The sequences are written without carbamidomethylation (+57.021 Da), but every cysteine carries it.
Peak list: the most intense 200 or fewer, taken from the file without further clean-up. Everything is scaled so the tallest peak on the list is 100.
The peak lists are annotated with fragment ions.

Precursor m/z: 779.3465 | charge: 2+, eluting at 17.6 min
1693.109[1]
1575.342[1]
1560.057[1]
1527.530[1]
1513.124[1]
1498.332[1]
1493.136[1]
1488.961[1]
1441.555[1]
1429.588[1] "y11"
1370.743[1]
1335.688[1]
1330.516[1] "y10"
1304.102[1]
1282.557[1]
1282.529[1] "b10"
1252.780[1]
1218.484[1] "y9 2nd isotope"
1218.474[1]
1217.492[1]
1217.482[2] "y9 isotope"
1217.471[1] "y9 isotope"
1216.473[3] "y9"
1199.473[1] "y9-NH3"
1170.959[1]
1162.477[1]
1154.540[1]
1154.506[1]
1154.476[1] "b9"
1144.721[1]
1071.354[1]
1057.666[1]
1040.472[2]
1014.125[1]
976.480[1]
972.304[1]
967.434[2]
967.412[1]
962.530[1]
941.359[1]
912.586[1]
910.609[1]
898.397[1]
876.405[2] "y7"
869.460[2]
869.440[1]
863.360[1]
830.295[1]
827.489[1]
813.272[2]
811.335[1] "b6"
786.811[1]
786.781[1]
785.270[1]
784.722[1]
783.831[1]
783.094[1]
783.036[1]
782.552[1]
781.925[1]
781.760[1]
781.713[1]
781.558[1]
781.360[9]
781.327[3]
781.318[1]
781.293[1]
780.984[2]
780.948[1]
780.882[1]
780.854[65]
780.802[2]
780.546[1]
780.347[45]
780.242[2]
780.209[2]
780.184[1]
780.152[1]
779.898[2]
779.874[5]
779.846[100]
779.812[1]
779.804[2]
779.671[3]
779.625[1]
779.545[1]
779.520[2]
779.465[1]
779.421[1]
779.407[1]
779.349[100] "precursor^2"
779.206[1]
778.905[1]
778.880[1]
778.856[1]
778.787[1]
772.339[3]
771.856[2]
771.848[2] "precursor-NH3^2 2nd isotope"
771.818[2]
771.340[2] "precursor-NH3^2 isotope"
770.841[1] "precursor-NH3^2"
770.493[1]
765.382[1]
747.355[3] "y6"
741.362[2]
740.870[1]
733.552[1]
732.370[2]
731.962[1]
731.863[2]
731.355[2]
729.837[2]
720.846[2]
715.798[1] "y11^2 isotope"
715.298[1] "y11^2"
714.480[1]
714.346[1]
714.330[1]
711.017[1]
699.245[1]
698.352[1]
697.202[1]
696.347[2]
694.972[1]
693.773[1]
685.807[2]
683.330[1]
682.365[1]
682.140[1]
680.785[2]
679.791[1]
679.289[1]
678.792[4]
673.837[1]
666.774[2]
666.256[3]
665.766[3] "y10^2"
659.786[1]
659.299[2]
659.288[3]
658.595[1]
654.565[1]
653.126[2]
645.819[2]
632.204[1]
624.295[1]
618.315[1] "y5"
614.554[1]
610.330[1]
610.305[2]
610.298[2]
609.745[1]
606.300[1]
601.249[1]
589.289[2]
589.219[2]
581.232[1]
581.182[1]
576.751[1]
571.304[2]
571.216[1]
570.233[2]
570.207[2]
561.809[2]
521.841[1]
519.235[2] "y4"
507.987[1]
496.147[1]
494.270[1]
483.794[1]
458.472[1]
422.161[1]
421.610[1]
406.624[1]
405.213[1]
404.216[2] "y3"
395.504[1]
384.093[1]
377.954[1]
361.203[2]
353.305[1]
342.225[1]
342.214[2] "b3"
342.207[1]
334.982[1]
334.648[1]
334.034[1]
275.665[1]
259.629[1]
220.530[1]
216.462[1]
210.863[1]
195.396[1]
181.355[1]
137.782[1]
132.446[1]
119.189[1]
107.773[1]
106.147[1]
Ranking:
#1 KVNPY[Phospho]EEVDQEK [0.99]
PTMs: phosphorylation on Y5
Theoretical neutral mass: 1556.6760 Da
Error: +1.6 ppm
Matched intensity: 26%
Backbone bonds with an ion: 9 of 11
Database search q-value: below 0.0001
Source protein: Mitochondrial genome maintenance exonuclease 1 (MGME1, Q9BQP7)
Position in protein: 40-51
Taxon: Homo sapiens
Measured neutral mass: 1556.678 Da

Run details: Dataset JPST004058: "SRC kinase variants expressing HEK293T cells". Organism of origin: Homo sapiens. Sample conditions: strain: HEK293T; material: cell lysate; extract: TiO2 phosphopeptide enrichment. The proteins underwent trypsin digestion.